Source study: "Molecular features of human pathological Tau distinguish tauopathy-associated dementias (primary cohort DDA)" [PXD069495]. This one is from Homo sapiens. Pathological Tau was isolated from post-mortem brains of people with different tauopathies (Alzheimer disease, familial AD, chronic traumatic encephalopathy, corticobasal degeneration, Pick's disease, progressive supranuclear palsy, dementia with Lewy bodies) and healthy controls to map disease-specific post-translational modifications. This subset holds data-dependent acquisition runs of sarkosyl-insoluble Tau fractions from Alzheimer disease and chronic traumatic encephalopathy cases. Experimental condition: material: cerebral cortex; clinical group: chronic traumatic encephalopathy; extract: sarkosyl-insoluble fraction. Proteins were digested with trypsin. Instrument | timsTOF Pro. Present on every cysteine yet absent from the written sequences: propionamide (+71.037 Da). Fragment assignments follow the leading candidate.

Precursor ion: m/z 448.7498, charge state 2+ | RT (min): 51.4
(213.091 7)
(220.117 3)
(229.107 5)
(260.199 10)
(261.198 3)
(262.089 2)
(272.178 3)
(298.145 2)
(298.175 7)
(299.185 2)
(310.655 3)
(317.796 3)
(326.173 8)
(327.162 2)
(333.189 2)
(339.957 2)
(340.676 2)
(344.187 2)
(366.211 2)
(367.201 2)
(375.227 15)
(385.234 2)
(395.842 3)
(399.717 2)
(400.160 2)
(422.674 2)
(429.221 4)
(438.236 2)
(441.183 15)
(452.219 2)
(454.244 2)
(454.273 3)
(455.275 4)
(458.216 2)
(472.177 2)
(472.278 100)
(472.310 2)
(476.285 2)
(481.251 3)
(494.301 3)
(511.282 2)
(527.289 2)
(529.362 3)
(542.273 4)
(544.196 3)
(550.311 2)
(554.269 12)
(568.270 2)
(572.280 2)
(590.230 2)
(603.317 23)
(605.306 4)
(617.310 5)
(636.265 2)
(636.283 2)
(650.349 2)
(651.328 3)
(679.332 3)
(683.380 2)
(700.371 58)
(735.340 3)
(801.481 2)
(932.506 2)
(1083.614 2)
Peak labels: {"y2 +LK": 260.199, "y3 +D": 375.227, "y4 +P": 472.278, "y5 +M": 603.317, "y6 +P": 700.371, "y4-H2O": 454.273, "PDL internal": 326.173, "PMPD internal": 441.183, "PMPDL internal": 554.269}
Best hit: PVPMPDLK
Posterior probability: 0.98
Elemental formula: C41H69N9O11S; Precursor mass error: +1.5 ppm; Backbone bonds with an ion: 5 of 7; Protein match: Microtubule-associated protein tau (MAPT, P10636); Position in protein: 564-571